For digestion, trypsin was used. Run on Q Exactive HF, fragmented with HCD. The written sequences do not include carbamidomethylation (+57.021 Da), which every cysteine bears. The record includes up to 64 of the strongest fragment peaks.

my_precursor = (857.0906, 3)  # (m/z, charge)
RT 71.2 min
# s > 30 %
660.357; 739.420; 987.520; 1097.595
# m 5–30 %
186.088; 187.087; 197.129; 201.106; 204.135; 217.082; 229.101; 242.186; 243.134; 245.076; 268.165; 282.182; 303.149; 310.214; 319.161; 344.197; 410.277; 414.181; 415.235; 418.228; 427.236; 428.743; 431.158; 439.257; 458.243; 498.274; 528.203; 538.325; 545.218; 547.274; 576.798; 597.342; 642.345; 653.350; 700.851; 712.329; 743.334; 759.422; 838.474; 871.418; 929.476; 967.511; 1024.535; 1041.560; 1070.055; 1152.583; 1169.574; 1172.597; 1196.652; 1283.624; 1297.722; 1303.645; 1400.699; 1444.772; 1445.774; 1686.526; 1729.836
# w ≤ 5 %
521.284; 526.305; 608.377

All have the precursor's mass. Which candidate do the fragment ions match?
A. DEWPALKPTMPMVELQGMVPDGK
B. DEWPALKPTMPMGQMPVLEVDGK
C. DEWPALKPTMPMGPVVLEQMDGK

Best fit: B

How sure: firm, 99%
Fragment assignments: 186.088 [internal GQ] | 197.129 [internal PV] | 201.106 [y4-NH3++] | 204.135 [y2] | 217.082 [a2] | 229.101 [internal MP] | 242.186 [internal LK] | 243.134 [internal LE] | 245.076 [b2] | 282.182 [internal PAL] | 310.214 [internal PVL] | 319.161 [y3] | 410.277 [internal PALK] | 414.181 [internal PMGQ] | 418.228 [y4] | 428.743 [y8++] | 431.158 [b3] | 439.257 [internal PVLE] | 458.243 [internal KPTM] | 528.203 [b4] | 538.325 [internal PVLEV] | 545.218 [internal PMGQM] | 547.274 [y5] | 608.377 [internal PALKPT] | 642.345 [y6-H2O] | 653.350 [internal PVLEVD] | 660.357 [y6] | 700.851 [y13++] | 712.329 [b6] | 759.422 [y7] | 838.474 [y8-H2O] | 929.476 [y17++] | 987.520 [y9] | 1070.055 [y20++] | 1169.574 [b10] | 1172.597 [y11] | 1303.645 [y12] | 1400.699 [y13] | 1729.836 [y16]